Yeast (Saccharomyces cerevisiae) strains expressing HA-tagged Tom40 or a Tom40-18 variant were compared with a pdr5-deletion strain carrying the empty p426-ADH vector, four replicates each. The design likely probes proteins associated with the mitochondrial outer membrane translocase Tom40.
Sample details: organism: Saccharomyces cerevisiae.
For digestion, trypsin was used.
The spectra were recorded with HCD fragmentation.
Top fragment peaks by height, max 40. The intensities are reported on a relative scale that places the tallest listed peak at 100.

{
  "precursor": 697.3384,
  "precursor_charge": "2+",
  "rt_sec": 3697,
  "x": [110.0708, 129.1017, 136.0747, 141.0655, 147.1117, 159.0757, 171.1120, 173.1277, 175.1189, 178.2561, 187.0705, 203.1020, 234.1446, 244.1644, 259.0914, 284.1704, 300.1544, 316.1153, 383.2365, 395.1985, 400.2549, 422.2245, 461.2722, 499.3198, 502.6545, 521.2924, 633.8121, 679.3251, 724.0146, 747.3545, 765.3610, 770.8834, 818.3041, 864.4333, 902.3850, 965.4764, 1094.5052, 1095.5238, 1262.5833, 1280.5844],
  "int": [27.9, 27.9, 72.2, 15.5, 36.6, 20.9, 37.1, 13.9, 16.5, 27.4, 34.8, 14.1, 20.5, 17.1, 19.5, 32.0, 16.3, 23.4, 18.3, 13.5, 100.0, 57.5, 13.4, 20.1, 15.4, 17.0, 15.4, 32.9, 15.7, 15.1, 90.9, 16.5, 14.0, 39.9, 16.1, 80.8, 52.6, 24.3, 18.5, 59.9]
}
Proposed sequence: IGEETVDEVSTSK
Match confidence: 99%
Competing matches: none in contention
PTMs: none
Molecular formula: C57H96N14O26
Precursor error: +0.2 ppm
Matched intensity: 50%
Fragment annotation: y1-H2O at 129.1017, y1 at 147.1117, GE-CO internal at 159.0757, b2 at 171.1120, GE internal at 187.0705, y2 at 234.1446, EE internal at 259.0914, b3 at 300.1544, GEE internal at 316.1153, y4 at 422.2245, y5 at 521.2924, y7-H2O at 747.3545, y7 at 765.3610, y8 at 864.4333, y9 at 965.4764, y12-H2O at 1262.5833, y12 at 1280.5844